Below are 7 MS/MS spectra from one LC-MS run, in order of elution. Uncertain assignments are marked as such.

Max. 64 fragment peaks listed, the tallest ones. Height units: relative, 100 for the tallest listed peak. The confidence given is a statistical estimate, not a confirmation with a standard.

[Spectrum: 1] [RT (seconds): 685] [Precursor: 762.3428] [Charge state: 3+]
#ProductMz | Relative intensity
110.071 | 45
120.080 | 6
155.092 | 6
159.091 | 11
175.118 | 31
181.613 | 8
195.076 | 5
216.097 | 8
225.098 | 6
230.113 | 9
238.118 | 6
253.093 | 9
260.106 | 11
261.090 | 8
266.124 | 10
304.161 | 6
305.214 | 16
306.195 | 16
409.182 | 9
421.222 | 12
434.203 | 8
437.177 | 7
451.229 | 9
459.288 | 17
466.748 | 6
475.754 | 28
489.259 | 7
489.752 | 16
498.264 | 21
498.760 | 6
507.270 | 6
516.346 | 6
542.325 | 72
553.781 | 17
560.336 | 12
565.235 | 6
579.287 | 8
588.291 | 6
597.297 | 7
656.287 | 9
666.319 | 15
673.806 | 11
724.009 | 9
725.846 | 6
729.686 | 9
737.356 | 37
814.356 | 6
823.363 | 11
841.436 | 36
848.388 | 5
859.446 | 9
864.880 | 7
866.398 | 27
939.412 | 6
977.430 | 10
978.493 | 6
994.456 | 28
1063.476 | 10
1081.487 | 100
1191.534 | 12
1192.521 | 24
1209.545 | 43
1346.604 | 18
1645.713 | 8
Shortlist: {"(+304.21)-PGT(+79.97)PSDHQSQEASQFER": 0.90, "(+304.21)-PGTPS(+79.97)DHQSQEASQFER": 0.05}
Localization is not certain.
Elemental formula: C86[13C]7H143N26[15N]2O37P
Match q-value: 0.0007
Peaks accounted for for the first candidate: Imm-H at 110.07; Imm-F at 120.08; y1 at 175.12; internal-QS at 216.10; internal-DH-CO at 225.10; internal-DH at 253.09; internal-HQ at 266.12; y2 at 304.16; intact tag at 305.21; y3-NH3 at 434.20; internal-PSDH at 437.18; y3 at 451.23; b2 at 459.29; b7-H3PO4^2 at 489.75; b3-H3PO4 at 542.33; b8-H3PO4^2 at 553.78; internal-PSDHQ at 565.24; y4 at 579.29; b9-H3PO4^2 at 597.30; y5 at 666.32; y11^2 at 673.81; b11-H3PO4^2 at 725.85; precursor-H3PO4^3 at 729.69; b4 at 737.36; y14-H2O^2 at 814.36; y14^2 at 823.36; b6-H3PO4 at 841.44; y7-H2O at 848.39; y15-H3PO4^2 at 864.88; y7 at 866.40; b6 at 939.41; y8-NH3 at 977.43; b7-H3PO4 at 978.49; y8 at 994.46; y9-H2O at 1063.48; y9 at 1081.49; y10-H2O at 1191.53; y10-NH3 at 1192.52; y10 at 1209.55; y11 at 1346.60; y14 at 1645.71

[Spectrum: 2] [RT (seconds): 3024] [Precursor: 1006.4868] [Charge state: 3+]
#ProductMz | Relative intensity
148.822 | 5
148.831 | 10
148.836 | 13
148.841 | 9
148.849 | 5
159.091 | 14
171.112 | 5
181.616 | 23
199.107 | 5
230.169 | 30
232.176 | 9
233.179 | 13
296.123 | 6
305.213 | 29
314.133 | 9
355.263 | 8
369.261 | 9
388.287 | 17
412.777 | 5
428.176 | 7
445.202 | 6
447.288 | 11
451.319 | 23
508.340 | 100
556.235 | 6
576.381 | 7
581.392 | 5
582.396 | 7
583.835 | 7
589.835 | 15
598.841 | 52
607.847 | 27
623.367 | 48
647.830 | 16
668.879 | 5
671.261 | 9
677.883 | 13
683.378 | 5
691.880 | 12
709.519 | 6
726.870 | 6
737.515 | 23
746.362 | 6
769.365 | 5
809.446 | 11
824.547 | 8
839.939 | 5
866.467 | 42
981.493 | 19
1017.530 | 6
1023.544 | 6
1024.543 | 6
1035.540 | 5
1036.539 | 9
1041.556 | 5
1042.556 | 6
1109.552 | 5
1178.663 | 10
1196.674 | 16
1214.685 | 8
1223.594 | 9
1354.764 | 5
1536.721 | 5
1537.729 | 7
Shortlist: {"(+304.21)-K(+304.21)SS(+79.97)TSDWPTDNQDGWDGK(+304.21) as its M+1 isotope": 0.85, "(+304.21)-K(+304.21)SSTS(+79.97)DWPTDNQDGWDGK(+304.21) as its M+1 isotope": 0.10}
Localization is not certain.
Elemental formula: C109[13C]21H198N27[15N]6O46P
Peaks accounted for for the first candidate: Imm-W at 159.09; internal-PT-CO at 171.11; internal-PT at 199.11; internal-PTD-H2O at 296.12; intact tag at 305.21; internal-PTD at 314.13; b1^2 at 369.26; b2^2 at 412.78; internal-PTDN at 428.18; b3-H3PO4^2 at 447.29; y1 at 451.32; y2 at 508.34; internal-PTDNQ at 556.24; b6-H3PO4^2 at 598.84; y3 at 623.37; b6^2 at 647.83; internal-PTDNQD at 671.26; b7-H3PO4^2 at 691.88; a1 at 709.52; b1 at 737.52; y4 at 809.45; b2 at 824.55; y5 at 866.47; y6 at 981.49; y7 at 1109.55; b6-H3PO4 at 1196.67; y8 at 1223.59; y11 at 1536.72; y11 isotope at 1537.73

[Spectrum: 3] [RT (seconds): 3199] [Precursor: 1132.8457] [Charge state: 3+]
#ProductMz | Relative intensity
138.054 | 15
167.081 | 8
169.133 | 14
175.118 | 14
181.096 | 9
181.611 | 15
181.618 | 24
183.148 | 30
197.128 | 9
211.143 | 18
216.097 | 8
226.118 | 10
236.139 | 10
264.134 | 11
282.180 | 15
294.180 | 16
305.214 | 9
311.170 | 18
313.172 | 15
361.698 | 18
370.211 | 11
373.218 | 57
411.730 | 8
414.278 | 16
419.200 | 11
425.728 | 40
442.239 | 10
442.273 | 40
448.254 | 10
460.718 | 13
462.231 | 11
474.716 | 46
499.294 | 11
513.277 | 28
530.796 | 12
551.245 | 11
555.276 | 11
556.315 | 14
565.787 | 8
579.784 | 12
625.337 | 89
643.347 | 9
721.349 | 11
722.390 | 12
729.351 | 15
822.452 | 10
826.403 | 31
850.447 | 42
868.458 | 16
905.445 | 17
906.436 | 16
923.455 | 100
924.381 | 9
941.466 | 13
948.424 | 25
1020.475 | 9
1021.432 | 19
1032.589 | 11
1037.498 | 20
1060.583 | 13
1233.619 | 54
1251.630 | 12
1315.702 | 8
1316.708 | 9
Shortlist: {"(+304.21)-HGGS(+79.97)PQPLATT(+79.97)PLSQEPVNPPSEAS(+79.97)PTR": 0.60, "(+304.21)-HGGS(+79.97)PQPLATTPLS(+79.97)QEPVNPPSEAS(+79.97)PTR": 0.20, "(+304.21)-HGGS(+79.97)PQPLAT(+79.97)TPLSQEPVNPPSEAS(+79.97)PTR": 0.15}
Localization is not certain.
Peaks accounted for for the first candidate: internal-PV-CO at 169.13; y1 at 175.12; internal-PL-CO at 183.15; internal-PV at 197.13; internal-PL at 211.14; internal-SQ at 216.10; internal-PQ at 226.12; internal-PLA at 282.18; intact tag at 305.21; internal-PVN at 311.17; b4-H3PO4^2 at 313.17; b5-H3PO4^2 at 361.70; y3 at 373.22; a1 at 414.28; b6-H3PO4^2 at 425.73; y4-H3PO4 at 442.24; b1 at 442.27; y9-H3PO4^2 at 462.23; b6^2 at 474.72; b2 at 499.29; y5-H3PO4 at 513.28; b8-H3PO4^2 at 530.80; internal-PLSQE at 555.28; b3 at 556.32; b8^2 at 579.78; b4-H3PO4 at 625.34; b5-H3PO4 at 722.39; y7-H3PO4 at 729.35; y8-H3PO4 at 826.40; b6-H3PO4 at 850.45; y9-H3PO4 at 923.46; y8 at 924.38; b6 at 948.42; y9 at 1021.43; y10-H3PO4 at 1037.50; b8-H3PO4 at 1060.58; y12-H3PO4 at 1233.62

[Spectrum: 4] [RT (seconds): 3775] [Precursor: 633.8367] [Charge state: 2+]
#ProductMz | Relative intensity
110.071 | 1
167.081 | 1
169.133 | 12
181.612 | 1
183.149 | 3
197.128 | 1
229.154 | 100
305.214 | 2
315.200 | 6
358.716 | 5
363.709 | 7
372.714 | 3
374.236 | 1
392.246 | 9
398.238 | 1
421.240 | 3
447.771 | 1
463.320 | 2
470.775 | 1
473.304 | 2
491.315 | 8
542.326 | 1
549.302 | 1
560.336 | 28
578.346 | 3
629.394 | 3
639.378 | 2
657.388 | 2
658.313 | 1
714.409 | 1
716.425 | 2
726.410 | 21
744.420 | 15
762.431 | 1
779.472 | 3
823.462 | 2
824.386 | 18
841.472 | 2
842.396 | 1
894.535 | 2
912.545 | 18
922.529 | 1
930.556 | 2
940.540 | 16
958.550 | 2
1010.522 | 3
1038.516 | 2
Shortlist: {"(+304.21)-SVS(+79.97)PSPVPL": 0.95}
Elemental formula: C48[13C]7H93N10[15N]2O19P
Peaks accounted for: internal-PV-CO at 169.13; internal-PV at 197.13; y2 at 229.15; intact tag at 305.21; b1 at 392.25; a2 at 463.32; b2-H2O at 473.30; b2 at 491.32; b3-H3PO4 at 560.34; b4-H3PO4 at 657.39; b3 at 658.31; b5-H3PO4 at 744.42; b5-H2O at 824.39; b6-H3PO4 at 841.47; b5 at 842.40; b7-H3PO4 at 940.54; a7 at 1010.52; b7 at 1038.52

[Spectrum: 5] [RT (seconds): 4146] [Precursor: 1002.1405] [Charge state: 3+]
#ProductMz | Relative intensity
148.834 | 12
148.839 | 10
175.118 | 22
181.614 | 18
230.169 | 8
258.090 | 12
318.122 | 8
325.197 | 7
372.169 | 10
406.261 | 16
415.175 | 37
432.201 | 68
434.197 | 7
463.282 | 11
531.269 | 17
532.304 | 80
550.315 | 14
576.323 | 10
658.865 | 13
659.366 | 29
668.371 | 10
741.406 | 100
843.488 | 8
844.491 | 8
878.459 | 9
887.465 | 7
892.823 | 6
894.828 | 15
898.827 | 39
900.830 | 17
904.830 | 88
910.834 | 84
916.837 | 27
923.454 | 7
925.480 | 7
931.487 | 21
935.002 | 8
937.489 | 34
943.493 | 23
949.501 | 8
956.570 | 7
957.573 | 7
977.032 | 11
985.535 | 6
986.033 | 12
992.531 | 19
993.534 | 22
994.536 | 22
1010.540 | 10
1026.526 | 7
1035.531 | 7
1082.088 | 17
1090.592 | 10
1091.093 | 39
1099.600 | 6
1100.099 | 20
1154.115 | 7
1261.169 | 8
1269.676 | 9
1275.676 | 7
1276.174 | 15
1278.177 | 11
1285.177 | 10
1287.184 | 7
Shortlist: {"(+304.21)-TGS(+79.97)PLTIGPGASS(+79.97)PARPAT(+79.97)PLVPC(+57.02)R": 0.50, "(+304.21)-TGSPLT(+79.97)IGPGASS(+79.97)PARPAT(+79.97)PLVPC(+57.02)R": 0.15, "(+304.21)-TGS(+79.97)PLTIGPGAS(+79.97)SPARPAT(+79.97)PLVPC(+57.02)R": 0.15}
Localization is not certain.
Peaks accounted for for the first candidate: y1 at 175.12; y2-NH3 at 318.12; internal-PAR at 325.20; b1 at 406.26; y3-NH3 at 415.18; y3 at 432.20; b2 at 463.28; y4 at 531.27; b3-H3PO4 at 532.30; y12-H3PO4^2 at 658.87; y6 at 741.41; b6-H3PO4 at 843.49; b6-H3PO4 isotope at 844.49; b6-H2O at 923.45; b7-H3PO4 at 956.57; b7-H3PO4 isotope at 957.57; y9-H3PO4 at 992.53; y9-H3PO4 isotope at 993.53; y9-H3PO4 2nd isotope at 994.54

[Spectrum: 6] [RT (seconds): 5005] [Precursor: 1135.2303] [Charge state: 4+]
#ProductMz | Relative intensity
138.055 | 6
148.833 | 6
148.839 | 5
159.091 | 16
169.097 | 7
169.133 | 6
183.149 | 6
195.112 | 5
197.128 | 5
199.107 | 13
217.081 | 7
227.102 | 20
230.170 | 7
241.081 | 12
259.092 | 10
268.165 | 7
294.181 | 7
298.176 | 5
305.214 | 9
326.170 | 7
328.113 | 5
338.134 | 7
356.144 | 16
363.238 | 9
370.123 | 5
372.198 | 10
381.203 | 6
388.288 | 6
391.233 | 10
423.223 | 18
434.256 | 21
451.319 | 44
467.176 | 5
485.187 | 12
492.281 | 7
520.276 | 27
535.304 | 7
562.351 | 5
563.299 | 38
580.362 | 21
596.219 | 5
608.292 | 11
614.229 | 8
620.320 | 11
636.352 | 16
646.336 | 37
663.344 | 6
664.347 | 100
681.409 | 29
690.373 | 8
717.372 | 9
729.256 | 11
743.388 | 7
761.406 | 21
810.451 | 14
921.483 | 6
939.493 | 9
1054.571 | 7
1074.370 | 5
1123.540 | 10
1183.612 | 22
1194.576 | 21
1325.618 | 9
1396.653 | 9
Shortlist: {"(+304.21)-EETPPPVEPEEEEDTEDAGLDDWEAMAS(+79.97)DEETEK(+304.21) as its M+1 isotope": 0.90}
Elemental formula: C175[13C]14H285N38[15N]4O82PS
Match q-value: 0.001
Peaks accounted for: Imm-W at 159.09; internal-PV-CO at 169.13; internal-PP at 195.11; internal-PV at 197.13; internal-TP at 199.11; internal-DT at 217.08; internal-EP at 227.10; internal-EE-H2O at 241.08; internal-EE at 259.09; internal-PPV at 294.18; intact tag at 305.21; internal-PVE at 326.17; internal-EPE-H2O at 338.13; internal-EPE at 356.14; internal-PPPV at 391.23; internal-PPVE at 423.22; b1 at 434.26; y1 at 451.32; internal-EPEE at 485.19; internal-PPPVE at 520.28; a2 at 535.30; y2-H2O at 562.35; b2 at 563.30; y2 at 580.36; internal-PEEEE at 614.23; a3 at 636.35; b3-H2O at 646.34; b3 at 664.35; y3 at 681.41; internal-PEEEED at 729.26; b4-H2O at 743.39; b4 at 761.41; y4 at 810.45; y5-H2O at 921.48; y5 at 939.49; b7 at 1054.57; y7-H3PO4 at 1123.54; b8 at 1183.61; y8-H3PO4 at 1194.58; y9-H3PO4 at 1325.62; y10-H3PO4 at 1396.65

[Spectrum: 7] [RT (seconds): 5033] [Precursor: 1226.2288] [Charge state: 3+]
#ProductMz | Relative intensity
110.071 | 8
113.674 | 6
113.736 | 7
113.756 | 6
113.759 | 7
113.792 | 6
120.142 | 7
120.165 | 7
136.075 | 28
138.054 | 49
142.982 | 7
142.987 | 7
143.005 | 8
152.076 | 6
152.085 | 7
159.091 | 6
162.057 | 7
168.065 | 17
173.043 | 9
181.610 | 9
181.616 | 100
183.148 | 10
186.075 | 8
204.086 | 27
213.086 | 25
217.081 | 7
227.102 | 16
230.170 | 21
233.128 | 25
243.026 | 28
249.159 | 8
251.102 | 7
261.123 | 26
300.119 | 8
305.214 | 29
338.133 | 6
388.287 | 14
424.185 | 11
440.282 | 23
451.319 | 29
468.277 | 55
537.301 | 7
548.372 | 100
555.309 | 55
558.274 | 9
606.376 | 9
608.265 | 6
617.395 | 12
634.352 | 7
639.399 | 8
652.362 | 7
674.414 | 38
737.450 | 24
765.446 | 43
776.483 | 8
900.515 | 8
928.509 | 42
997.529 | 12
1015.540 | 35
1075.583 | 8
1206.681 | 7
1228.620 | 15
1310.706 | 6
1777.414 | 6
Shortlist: {"(+304.21)-YSPIYSPDPYYASESEYWTYHGS(+79.97)PK(+304.21) as its M+1 isotope": 0.90}
Elemental formula: C157[13C]14H234N31[15N]4O53P
Peaks accounted for: Imm-H at 110.07; Imm-Y at 136.08; Imm-W at 159.09; internal-PD at 213.09; internal-SE at 217.08; internal-PY-CO at 233.13; internal-YS at 251.10; internal-PY at 261.12; internal-SPD at 300.12; intact tag at 305.21; internal-PYY at 424.19; a1 at 440.28; y1 at 451.32; b1 at 468.28; b2-H2O at 537.30; y2 at 548.37; b2 at 555.31; y3-H3PO4 at 617.40; b3-H2O at 634.35; b3 at 652.36; y4-H3PO4 at 674.41; a4 at 737.45; b4 at 765.45; a5 at 900.52; b5 at 928.51; b6-H2O at 997.53; b6 at 1015.54; y7-H3PO4 at 1075.58

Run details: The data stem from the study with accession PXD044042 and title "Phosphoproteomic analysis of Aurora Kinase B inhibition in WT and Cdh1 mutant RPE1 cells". Material from Homo sapiens was analysed. Experimental condition: strain: RPE1; material: cells; tmt mix: wild type and Cdh1 mutant, barasertib and untreated. Protease used: trypsin. MS/MS on Orbitrap Eclipse, fragmentation by HCD.